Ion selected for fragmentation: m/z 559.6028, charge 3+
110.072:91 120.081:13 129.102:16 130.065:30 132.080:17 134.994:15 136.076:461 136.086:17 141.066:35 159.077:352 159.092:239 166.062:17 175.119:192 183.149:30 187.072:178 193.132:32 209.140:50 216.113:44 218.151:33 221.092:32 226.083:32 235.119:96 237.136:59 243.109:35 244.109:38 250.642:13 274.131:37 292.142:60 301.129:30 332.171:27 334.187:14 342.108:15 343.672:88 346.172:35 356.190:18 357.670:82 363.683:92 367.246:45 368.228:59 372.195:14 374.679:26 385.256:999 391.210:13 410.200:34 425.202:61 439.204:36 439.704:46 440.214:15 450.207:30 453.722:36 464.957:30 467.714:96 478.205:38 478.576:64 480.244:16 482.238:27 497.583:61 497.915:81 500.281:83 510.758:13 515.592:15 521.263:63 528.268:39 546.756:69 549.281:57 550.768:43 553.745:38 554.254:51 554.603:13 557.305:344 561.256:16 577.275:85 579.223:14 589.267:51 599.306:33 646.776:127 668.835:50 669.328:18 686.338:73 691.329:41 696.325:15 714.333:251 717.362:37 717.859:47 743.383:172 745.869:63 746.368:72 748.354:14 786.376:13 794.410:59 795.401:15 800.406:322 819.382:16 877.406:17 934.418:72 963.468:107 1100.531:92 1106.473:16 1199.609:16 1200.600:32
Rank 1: DAGPHVHYGWGDPIR
Confidence: secure, 99%
Mods: none; Molecular formula: C76H105N23O21; Theoretical neutral mass: 1675.7855 Da; Precursor error: +0.6 ppm; Bond coverage: 13 of 14; Taxon: Homo sapiens; Observed mass: 1675.787 Da
Explained peaks: 175.12 y1, 385.26 y3, 193.13 y3++, 500.28 y4, 250.64 y4++, 557.31 y5, 743.38 y6, 372.20 y6++, 800.41 y7, 963.47 y8, 482.24 y8++, 1100.53 y9, 550.77 y9++, 1199.61 y10, 668.84 y11++, 717.36 y12++, 478.58 y12+++, 745.87 y13++, 497.58 y13+++, 521.26 y14+++, 187.07 b2, 478.21 b5, 577.28 b6, 714.33 b7, 357.67 b7++, 877.41 b8, 439.20 b8++, 934.42 b9, 467.71 b9++, 589.27 b11++, 646.78 b12++, 367.25 y3-H2O, 368.23 y3-NH3, 363.68 y6-NH3++, 226.08 b3-H2O, 696.33 b7-H2O, 159.08 a2, 450.21 a5, 549.28 a6, 686.34 a7, 209.14 internal-HV-CO, 216.11 internal-GW-CO, 221.09 internal-YG, 235.12 internal-PH, 237.14 internal-HV, 244.11 internal-GW, 292.14 internal-GPH, 301.13 internal-HY, 334.19 internal-PHV, 391.21 internal-GPHV, 691.33 internal-PHVHYG, 110.07 immonium H, 136.08 immonium Y, 159.09 immonium W, 497.92 y13+++ M+1, 717.86 y12++ M+1, 746.37 y13++ M+1

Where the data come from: Species: Homo sapiens. The data were collected using HCD fragmentation.